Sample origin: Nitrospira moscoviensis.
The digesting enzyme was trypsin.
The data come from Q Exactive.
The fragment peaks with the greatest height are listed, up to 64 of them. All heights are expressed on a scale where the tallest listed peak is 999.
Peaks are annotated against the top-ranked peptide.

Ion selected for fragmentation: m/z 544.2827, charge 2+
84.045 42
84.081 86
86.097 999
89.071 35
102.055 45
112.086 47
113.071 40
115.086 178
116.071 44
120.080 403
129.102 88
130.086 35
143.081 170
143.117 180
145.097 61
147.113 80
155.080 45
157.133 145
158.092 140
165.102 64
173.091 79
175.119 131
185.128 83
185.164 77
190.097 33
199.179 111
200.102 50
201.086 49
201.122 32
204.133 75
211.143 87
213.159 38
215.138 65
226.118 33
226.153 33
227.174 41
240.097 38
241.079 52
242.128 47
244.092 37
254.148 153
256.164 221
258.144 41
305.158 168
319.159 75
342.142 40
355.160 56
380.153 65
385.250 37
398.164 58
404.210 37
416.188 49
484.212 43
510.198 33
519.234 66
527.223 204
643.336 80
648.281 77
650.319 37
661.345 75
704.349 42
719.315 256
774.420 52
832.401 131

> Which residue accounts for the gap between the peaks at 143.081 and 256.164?
Gap: 113.083 | Match: leucine or isoleucine (L/I) | Residue mass: 113.084

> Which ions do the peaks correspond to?
y1 +K	147.113
y3 +QE	404.210
y4 +D	519.234
y5 +E	648.281
y6 +A	719.315
y7 +L	832.401
b2 +AA	143.081
b3 +L	256.164
y1-18	129.102
y1-17	130.086
y2-18	258.144
a2	115.086
immonium E-18	84.045
immonium K-17	84.081
immonium L/I	86.097
immonium E	102.055

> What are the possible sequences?
AALLAEDQEK - 99%